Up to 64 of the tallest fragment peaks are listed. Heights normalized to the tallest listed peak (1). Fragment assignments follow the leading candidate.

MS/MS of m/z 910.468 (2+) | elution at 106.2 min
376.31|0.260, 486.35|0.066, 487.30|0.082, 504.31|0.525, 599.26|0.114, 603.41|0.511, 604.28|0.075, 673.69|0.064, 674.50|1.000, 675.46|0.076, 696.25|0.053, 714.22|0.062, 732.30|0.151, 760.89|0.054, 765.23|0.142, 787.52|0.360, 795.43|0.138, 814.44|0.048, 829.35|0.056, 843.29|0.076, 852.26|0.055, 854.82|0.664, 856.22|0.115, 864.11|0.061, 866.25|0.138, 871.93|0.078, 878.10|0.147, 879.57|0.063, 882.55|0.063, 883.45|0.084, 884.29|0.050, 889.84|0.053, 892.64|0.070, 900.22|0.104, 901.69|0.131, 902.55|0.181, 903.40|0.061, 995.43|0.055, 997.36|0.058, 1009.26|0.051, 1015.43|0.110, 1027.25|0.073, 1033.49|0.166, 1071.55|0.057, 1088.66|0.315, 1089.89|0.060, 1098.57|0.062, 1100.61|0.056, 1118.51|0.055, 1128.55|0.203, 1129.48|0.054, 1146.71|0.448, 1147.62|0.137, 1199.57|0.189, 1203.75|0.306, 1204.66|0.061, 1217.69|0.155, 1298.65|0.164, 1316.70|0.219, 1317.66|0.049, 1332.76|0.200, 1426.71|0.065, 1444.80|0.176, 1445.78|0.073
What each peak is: y4 674.50 | y2 504.31 | y3 603.41 | b10 1146.71 | y5 787.52 | y7 1088.66 | y8 1203.75 | y1 376.31 | b12 1316.70 | b10-H2O 1128.55 | y9 1332.76 | b11-H2O 1199.57 | y6 902.55 | b13 1444.80 | b9 1033.49 | b12-H2O 1298.65 | b11 1217.69 | b7 732.30 | y12(2+) 795.43 | b10+i 1147.62 | precursor-H2O(2+) 901.69 | b6-H2O 599.26 | b9-H2O 1015.43 | y2-NH3 487.30 | y4+i 675.46 | y3+i 604.28 | y2-H2O 486.35 | b13-H2O 1426.71 | b7-H2O 714.22 | y6+i 903.40 | y8+i 1204.66 | y7-NH3 1071.55 | a10 1118.51 | b10-H2O+i 1129.48 | b12+i 1317.66
Top candidate: TEGSLEDWDIAVQK(+229.16)
Confidence in the match: 99%
Modifications: a TMT 6/10/11-plex tag on K14
Molecular formula: C77[13C]4H127N18[15N]O28
Calculated mass: 1818.9202 Da
Backbone bonds with an ion: 10 of 13
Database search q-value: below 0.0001
Protein's organism: Homo sapiens
Measured neutral mass: 1818.921 Da
Residues the ladder does not order: T1-E2, G3-L5

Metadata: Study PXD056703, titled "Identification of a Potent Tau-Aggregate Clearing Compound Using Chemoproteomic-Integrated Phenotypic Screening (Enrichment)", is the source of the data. The sample under study is from Homo sapiens. The protein sample was treated with trypsin for digestion. The spectra come from Orbitrap Fusion Lumos, and fragmentation was by CID. Fragment m/z values are accurate only to about 0.5.